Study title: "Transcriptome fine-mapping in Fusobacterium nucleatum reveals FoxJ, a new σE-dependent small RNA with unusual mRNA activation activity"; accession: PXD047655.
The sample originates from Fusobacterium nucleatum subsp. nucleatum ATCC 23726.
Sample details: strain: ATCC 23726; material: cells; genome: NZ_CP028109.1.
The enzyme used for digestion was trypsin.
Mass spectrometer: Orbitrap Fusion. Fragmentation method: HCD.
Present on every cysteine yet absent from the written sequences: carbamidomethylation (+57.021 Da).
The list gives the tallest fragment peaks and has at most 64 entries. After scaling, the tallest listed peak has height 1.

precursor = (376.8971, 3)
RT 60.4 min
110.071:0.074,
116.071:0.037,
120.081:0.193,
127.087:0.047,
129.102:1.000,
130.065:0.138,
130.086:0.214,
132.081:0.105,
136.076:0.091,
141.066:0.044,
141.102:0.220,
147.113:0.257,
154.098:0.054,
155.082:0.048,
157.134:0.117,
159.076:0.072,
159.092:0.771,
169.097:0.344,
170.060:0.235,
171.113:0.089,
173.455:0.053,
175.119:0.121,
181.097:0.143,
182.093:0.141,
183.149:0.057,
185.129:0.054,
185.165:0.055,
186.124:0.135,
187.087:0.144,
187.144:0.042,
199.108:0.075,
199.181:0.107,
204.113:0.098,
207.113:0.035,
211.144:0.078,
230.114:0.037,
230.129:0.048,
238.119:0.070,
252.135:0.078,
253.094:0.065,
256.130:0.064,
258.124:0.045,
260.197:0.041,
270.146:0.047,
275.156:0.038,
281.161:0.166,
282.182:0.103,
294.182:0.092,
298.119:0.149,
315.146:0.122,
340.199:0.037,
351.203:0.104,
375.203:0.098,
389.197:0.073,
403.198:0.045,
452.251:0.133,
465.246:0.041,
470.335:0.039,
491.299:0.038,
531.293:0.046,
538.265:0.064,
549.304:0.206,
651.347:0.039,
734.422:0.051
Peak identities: {"147.113": "y1 +K", "294.182": "y2 +F", "351.203": "y3 +G", "452.251": "y4 +T", "549.304": "y5 +P", "275.156": "y5++", "734.422": "y7 +GK", "169.097": "b2 +PA", "282.182": "b3 +L", "129.102": "y1-H2O", "130.086": "y1-NH3", "531.293": "y5-H2O", "141.102": "a2", "238.119": "internal PTG-H2O", "256.130": "internal PTG", "403.198": "internal PTGF", "120.081": "F immonium"}
Candidates:
  PALLGKPTGFK	99%
PTMs: none | Elemental formula: C54H89N13O13 | Calculated monoisotopic mass: 1127.6703 Da | Matched intensity: 41% | Source protein: Formate--tetrahydrofolate ligase (fhs, Q8RHF4) | Location: 485-495 | Observed mass: 1127.669 Da | Termini: one end was not made by the enzyme